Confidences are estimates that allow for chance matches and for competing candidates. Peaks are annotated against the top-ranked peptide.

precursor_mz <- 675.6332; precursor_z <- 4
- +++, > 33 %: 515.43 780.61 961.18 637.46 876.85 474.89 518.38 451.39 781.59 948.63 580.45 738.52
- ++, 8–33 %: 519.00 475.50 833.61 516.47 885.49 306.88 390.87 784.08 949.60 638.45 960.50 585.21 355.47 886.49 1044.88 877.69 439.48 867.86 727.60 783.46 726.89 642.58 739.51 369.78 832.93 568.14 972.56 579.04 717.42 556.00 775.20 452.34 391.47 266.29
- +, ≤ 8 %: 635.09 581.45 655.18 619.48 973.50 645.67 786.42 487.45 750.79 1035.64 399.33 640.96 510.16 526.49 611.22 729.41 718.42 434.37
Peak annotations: 306.88 [b3(2+)], 355.47 [b4(2+)], 369.78 [y4(2+)], 434.37 [y1-17], 439.48 [b6(2+)], 451.39 [y1], 452.34 [y1 isotope], 474.89 [y6(2+) or b7(2+)], 487.45 [a2], 515.43 [b2], 516.47 [b2 isotope], 518.38 [y7(2+)], 568.14 [y8(2+)], 580.45 [y2], 581.45 [y2 isotope], 619.48 [y3-18], 637.46 [y3], 638.45 [y3 isotope], 645.67 [b10(2+)], 726.89 [b11(2+)], 738.52 [y4], 739.51 [y4 isotope], 780.61 [b5], 781.59 [b5 isotope], 783.46 [b12(2+)], 832.93 [b13(2+)], 876.85 [y13(2+) or b14(2+)], 948.63 [y6 or b7], 960.50 [y15(2+)], 1035.64 [y7], 1044.88 [y17(2+)]
Top candidate: [TMTpro]-PLPPAPAPDEYLVSPITGEK[TMTpro]
Match probability: 0.99
Modified residues: a TMTpro tag on the N-terminus and a TMTpro tag on K20
Monoisotopic mass: 2698.5079 Da
Error: -1.5 ppm
From protein: Splicing factor 3A subunit 1 (SF3A1, Q15459)
Taxon: Homo sapiens

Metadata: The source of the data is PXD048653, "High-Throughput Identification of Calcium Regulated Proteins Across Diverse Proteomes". The analysed material came from Homo sapiens. HEK293T lysate mixed with EGTA, CaCl2, MgCl2 or both, heated 42-62 °C, soluble fraction collected; reduced, alkylated, SP3 cleanup, LysC/trypsin digestion, TMTpro labelling, fractionation; Orbitrap Eclipse LC-MS/MS. The peptides result from digestion with trypsin. Acquisition: CID on Orbitrap Eclipse. Expect fragment mass errors of up to 0.5 m/z.